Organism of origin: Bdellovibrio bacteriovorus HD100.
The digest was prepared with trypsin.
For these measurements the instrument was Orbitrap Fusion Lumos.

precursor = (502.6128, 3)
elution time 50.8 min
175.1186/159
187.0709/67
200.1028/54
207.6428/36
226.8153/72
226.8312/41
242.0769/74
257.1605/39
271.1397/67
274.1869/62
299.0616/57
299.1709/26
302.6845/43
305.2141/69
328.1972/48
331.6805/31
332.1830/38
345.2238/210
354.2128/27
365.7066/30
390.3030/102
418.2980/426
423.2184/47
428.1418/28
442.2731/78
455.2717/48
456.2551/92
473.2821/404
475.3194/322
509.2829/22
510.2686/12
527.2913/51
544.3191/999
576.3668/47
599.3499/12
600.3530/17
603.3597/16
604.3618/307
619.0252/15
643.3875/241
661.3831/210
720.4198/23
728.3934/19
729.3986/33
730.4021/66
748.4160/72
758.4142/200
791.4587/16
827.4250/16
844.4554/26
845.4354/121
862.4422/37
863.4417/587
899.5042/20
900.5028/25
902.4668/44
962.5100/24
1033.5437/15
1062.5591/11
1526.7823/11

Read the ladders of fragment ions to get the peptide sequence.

The precursor appears at m/z 502.6128 with charge 3+; its neutral mass is 1504.817 Da.

Take water plus a proton (19.018) as the start and read the y series from the C-terminus:
y1 175.1186: +156.1008 = R
y2 274.1869: +99.0683 = V
y3 345.2238: +71.0369 = A
y4 473.2821: +128.0583 = Q
y5 544.3191: +71.0370 = A
y6 643.3875: +99.0684 = V
y7 758.4142: +115.0267 = D
y9 902.4668: +144.0526 = perhaps G + S (order unknown)
From the final y ion to the whole peptide (MH+): 603.36 = perhaps L/I + W, after taking off the terminal +304.21 (order unknown)

Stepping through the b ions from the N-terminus, beginning from a proton (1.007):
b1 418.2980: +417.2907 = L/I with the terminal +304.21
b2 475.3194: +57.0214 = G
b3 604.3618: +129.0424 = E
b4 661.3831: +57.0213 = G
b5 748.4160: +87.0329 = S
b6 863.4417: +115.0257 = D
b7 962.5100: +99.0683 = V
b8 1033.5437: +71.0337 = A

The assignment is [TMTpro]-IGEGSDVAQAVR, and calculation gives its mass as 1504.817 Da. The steps do not tell L from I, so the letters chosen there are not shown by the ladders.

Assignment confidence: confident, 99%
Peak labels: 175.12 y1; 274.19 y2; 345.22 y3; 473.28 y4; 544.32 y5; 643.39 y6; 758.41 y7; 902.47 y9; 418.30 b1; 475.32 b2; 604.36 b3; 661.38 b4; 748.42 b5; 863.44 b6; 962.51 b7; 1033.54 b8; 257.16 y2-NH3; 328.20 y3-NH3; 455.27 y4-H2O; 456.26 y4-NH3; 527.29 y5-NH3; 730.40 b5-H2O; 390.30 a1; 576.37 a3; 720.42 a5; 187.07 int(GE); 200.10 int(AQ); 271.14 int(AQA); 299.17 int(VAQ); 305.21 tag ion